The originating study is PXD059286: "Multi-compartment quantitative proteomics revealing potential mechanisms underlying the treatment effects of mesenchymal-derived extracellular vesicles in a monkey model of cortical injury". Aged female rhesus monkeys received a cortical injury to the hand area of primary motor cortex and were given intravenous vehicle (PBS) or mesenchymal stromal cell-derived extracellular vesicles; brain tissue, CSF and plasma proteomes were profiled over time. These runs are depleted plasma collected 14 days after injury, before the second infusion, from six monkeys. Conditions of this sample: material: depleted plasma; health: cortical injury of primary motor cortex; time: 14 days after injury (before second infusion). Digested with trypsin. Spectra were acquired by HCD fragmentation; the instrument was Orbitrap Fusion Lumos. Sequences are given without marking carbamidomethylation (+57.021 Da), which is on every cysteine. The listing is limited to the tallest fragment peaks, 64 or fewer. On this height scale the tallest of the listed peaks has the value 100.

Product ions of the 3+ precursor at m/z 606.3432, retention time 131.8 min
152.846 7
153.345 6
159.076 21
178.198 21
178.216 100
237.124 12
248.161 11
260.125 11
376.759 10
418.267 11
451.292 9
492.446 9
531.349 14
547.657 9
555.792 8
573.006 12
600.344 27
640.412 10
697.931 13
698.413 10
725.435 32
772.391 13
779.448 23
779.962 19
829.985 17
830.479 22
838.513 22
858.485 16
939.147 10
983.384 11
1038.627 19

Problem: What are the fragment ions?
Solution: 248.16 (y2); 418.27 (y4); 531.35 (y5); 725.44 (y7); 838.51 (y8); 1038.63 (y10); 640.41 (y12^2); 697.93 (y13^2); 779.45 (y14^2); 829.99 (y15^2); 858.49 (y16^2); 159.08 (b2); 260.13 (b3); 600.34 (prec-H2O^3); 830.48 (y15^2 isotope)

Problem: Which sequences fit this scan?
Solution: TGTYDLKTVLGHLGITK
Confidence: 0.99
Lower-ranked matches: -

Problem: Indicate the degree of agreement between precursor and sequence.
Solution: We calculate m/z 606.3438, so the error is -0.9 ppm.

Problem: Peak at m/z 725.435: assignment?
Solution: The ion y7 gives the peak at m/z 725.435; it corresponds to the last 7 residues (GHLGITK), charge 1+.

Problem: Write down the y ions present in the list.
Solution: y2, y4, y5, y7, y8, y10, y12, y13, y14, y15 and y16.

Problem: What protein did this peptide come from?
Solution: Alpha-1-antitrypsin (SERPINA1, F6U0C8), residues 358 to 374 (shared; other genes: 1).